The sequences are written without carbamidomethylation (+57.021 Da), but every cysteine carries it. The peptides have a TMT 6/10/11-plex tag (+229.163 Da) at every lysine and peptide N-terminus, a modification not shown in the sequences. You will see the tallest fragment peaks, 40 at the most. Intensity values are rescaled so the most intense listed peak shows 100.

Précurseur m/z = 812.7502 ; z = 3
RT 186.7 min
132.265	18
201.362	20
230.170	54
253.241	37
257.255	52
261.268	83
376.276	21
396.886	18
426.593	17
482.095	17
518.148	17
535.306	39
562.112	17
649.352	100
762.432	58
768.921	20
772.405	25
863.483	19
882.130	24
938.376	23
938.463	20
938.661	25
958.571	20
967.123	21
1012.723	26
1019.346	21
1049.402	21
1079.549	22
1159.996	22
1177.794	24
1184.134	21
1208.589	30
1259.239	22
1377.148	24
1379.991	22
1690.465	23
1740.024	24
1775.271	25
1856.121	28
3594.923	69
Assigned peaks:
230.170  intact tag
376.276  y1
535.306  b3
649.352  b4
762.432  b5
863.483  b6
1079.549  b8
1208.589  b9
Assignment: SFANITTDEISFNDFEK (90%)
PTMs: only the fixed ones | Elemental formula: C104[13C]8H168N22[15N]2O36 | Monoisotopic mass: 2435.2262 Da | Precursor error: +1.0 ppm | Cleavages seen: 7 of 16 | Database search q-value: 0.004

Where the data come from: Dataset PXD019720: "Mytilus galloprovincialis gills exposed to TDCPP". The biological source of the sample is Mytilus galloprovincialis. The sample: run type: fraction series; material: gills; mixed conditions: control, solvent control (acetone) and TDCPP 10 µg/L at 7 and 28 days; extract: high pH reversed-phase peptide fraction; fraction: fraction 4. The proteins were cleaved with trypsin. Instrument: LTQ Orbitrap Elite.